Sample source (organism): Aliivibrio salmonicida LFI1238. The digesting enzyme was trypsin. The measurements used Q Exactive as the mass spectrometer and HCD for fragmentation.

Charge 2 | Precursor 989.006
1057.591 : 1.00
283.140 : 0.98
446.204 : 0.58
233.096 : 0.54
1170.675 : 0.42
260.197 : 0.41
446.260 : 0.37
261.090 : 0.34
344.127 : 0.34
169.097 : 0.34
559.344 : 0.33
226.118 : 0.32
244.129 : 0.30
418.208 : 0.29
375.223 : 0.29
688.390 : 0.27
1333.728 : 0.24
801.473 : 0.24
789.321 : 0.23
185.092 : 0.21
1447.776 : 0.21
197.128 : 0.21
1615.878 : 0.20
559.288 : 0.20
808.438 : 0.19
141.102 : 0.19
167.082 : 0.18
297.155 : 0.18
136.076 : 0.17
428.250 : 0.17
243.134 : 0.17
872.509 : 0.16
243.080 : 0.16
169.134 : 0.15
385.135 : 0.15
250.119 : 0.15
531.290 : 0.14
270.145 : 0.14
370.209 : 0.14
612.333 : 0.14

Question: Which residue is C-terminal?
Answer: That is leucine or isoleucine (L/I).

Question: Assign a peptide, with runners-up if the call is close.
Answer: EMTPANYIGQAIELADKL (confidence 0.99)

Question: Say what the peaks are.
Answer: y(10) (1057.591), internal PAN (283.140), internal PANY (446.204), a(2) (233.096), y(11) (1170.675), y(2) (260.197), y(4) (446.260), b(2) (261.090), b(3)-18 (344.127), internal PA (169.097), y(5) (559.344), internal DK (244.129), y(3) (375.223), y(6) (688.390), y(12) (1333.728), y(7) (801.473), b(7)-18 (789.321), y(13) (1447.776), y(15) (1615.878), internal PANYI (559.288), y(15)^2 (808.438), internal PA-28 (141.102), imm(Y) (136.076), y(4)-18 (428.250), internal IE (243.134), y(8) (872.509), b(2)-18 (243.080), internal TPA (270.145), internal IGQA (370.209)

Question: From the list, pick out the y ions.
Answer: y2, y3, y4, y5, y6, y7, y8, y10, y11, y12, y13 and y15.

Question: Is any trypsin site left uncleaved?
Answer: Uncut after K17; total 1.